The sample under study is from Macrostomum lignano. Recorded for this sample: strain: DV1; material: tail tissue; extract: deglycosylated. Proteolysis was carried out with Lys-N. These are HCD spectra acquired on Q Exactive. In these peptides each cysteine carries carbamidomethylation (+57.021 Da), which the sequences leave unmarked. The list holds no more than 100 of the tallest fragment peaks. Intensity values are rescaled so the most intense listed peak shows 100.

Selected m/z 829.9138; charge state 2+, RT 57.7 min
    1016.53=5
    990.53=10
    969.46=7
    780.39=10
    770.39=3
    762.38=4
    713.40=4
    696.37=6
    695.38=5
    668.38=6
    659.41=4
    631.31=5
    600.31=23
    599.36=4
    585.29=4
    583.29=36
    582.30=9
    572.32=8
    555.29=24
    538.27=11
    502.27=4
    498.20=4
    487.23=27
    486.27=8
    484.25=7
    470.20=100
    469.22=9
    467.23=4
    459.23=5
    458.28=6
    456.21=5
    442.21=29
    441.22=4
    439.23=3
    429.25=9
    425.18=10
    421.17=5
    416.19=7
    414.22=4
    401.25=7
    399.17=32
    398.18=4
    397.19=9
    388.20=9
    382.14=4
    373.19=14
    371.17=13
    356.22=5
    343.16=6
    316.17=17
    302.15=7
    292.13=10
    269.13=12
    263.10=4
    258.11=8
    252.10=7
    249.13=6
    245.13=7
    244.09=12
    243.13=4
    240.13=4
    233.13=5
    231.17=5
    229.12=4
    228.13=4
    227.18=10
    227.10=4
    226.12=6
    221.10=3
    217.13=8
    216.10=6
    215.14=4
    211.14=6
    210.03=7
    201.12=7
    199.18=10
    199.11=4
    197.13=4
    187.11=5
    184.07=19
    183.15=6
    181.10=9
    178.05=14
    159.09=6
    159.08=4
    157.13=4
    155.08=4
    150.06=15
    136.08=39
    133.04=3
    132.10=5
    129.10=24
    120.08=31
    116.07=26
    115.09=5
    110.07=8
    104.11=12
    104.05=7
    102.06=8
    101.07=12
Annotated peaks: 136.08 (Y immonium); 120.08 (F immonium); 150.06 (y1); 373.19 (b3-H2O); 101.07 (Q immonium); 990.53 (b8); 780.39 (b6); 102.06 (E immonium); 104.05 (M immonium); 249.13 (y2); 762.38 (b6-H2O); 439.23 (b7(2+))
Sequence: KFDEFLPIYQEVM
Confidence in the match: 0.90
Other candidates: nothing close
Mods: none | Elemental formula: C79H115N15O22S | Theoretical neutral mass: 1657.8062 Da | Intensity explained: 16% | Backbone bonds with an ion: 5 of 12 | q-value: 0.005